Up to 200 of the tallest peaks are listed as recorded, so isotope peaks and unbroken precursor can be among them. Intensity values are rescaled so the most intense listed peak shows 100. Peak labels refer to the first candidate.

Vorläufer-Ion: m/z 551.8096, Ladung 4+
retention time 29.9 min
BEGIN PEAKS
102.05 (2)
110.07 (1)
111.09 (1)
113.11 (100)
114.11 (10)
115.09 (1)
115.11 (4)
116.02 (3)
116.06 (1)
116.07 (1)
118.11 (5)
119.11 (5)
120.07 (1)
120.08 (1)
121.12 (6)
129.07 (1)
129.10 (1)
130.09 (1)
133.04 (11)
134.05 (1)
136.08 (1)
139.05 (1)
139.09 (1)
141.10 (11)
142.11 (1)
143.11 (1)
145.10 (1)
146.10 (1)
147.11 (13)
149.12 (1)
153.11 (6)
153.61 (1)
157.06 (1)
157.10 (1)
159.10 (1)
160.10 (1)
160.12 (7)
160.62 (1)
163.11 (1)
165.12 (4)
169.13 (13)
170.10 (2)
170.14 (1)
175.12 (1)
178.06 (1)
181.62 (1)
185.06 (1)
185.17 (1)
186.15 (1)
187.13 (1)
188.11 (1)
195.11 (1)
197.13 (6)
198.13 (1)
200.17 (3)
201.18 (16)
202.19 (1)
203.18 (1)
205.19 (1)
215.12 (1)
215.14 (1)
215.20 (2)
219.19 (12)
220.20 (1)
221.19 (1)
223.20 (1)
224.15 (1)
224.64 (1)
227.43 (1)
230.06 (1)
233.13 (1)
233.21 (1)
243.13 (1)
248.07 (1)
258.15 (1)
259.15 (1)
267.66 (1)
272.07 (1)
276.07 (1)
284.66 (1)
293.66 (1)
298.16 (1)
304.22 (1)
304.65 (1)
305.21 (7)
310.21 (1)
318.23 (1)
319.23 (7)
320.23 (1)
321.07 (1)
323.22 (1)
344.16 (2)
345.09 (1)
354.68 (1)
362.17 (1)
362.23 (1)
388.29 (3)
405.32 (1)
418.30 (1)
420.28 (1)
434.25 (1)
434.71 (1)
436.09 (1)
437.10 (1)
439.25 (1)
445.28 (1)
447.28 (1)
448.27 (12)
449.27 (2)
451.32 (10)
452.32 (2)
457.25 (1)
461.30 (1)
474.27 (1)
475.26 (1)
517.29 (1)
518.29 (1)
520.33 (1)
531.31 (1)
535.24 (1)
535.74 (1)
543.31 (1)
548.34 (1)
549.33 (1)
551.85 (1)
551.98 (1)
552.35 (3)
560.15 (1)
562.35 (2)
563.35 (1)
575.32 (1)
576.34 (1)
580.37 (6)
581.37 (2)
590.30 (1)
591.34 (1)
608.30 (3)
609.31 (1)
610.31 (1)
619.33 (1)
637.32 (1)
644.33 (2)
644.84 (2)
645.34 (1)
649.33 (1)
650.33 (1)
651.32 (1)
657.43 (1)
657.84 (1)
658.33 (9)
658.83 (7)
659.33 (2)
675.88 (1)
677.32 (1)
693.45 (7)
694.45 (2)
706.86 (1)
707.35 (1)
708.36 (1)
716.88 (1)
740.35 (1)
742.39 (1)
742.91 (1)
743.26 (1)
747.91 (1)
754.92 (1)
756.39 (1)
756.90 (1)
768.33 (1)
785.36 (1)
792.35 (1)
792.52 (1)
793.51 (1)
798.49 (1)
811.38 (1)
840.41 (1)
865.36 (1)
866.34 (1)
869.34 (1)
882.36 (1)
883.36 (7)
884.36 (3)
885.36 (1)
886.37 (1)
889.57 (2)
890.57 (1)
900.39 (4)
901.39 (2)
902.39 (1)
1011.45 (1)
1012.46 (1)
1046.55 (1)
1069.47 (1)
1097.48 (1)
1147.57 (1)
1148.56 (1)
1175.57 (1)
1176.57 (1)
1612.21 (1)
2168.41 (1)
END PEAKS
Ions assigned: 451.32 y1, 580.37 y2, 693.45 y3, 792.52 y4, 889.57 y5, 445.28 y5^2, 448.27 b1, 608.30 b2, 768.33 b3, 883.36 b4, 658.33 b5^2, 706.86 b6^2, 756.39 b7^2, 562.35 y2-H2O, 865.36 b4-H2O, 649.33 b5-H2O^2, 420.28 a1, 310.21 int PVL, 436.09 int C(+57.02)C(+57.02)D, 708.36 int C(+57.02)DK(+304.21), 102.05 imm(E), 133.04 imm(C(cam)), 305.21 intact tag, 113.11 tag reporter, 114.11 tag reporter, 115.11 tag reporter, 118.11 tag reporter, 119.11 tag reporter, 121.12 tag reporter, 134.05 imm(C(cam))+i, 437.10 int C(+57.02)C(+57.02)D+i, 449.27 b1+i, 452.32 y1+i, 581.37 y2+i, 609.31 b2+i, 610.31 b2+2i, 658.83 b5^2+i, 659.33 b5^2+2i, 694.45 y3+i, 707.35 b6^2+i, 793.51 y4+i, 884.36 b4+i, 885.36 b4+2i, 886.37 b4+3i, 890.57 y5+i
Best hit: (+304.21)-E(+14.02)C(+57.02)C(+57.02)DK(+304.21)PVLEK(+304.21) (confidence 0.90)
Calculated mass: 2203.2109 Da
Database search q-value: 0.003
Precursor neutral mass: 2203.209 Da
Residues whose order the peaks leave open: none

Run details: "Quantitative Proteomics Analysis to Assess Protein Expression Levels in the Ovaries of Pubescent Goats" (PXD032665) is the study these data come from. The sample derives from Capra hircus. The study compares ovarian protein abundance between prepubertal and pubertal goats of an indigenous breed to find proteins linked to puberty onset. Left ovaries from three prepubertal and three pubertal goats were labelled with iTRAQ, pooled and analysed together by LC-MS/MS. Conditions of this sample: strain: Anhui white goat; material: ovary; itraq mix: prepubertal and pubertal ovaries. Digestion: trypsin. Measurements were performed with Q Exactive HF as the instrument.